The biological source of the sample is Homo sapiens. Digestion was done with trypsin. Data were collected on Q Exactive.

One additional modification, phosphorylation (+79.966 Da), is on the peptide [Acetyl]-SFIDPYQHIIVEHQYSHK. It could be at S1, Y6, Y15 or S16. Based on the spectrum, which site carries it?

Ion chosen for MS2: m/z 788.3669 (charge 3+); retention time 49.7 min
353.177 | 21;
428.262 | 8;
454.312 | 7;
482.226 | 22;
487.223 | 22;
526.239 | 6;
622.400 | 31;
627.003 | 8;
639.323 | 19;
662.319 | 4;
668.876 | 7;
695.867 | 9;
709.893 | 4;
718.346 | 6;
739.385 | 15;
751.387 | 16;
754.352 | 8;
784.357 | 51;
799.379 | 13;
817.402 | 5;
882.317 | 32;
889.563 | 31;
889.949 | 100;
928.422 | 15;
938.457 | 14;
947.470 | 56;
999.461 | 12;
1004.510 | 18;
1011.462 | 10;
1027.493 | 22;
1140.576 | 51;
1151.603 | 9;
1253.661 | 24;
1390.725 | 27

Ion evidence (y14^2+ at 889.949 and y15^2+ at 947.470) fits S1, not Y6. Putting the modification on S1 matches y14^2+ at 889.949, y15^2+ at 947.470 and y9 at 1140.576; putting it on Y15 does not. Evidence: y14^2+ at 889.949, y15^2+ at 947.470 and y9 at 1140.576. Fits S1. Does not fit S16. The modification is on S1: [Acetyl]-S[Phospho]FIDPYQHIIVEHQYSHK.

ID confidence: very high
Labelled peaks: b4-H3PO4 = 487.223, int PYQH = 526.239, int PYQHI = 639.323, y5 = 662.319, y11^2+ = 695.867, b11^2+ = 718.346, y12-NH3^2+ = 751.387, y6 = 799.379, y14^2+ = 889.949, y7 = 928.422, y15-H2O^2+ = 938.457, y15^2+ = 947.470, y8 = 1027.493, y9 = 1140.576, y10 = 1253.661, y11 = 1390.725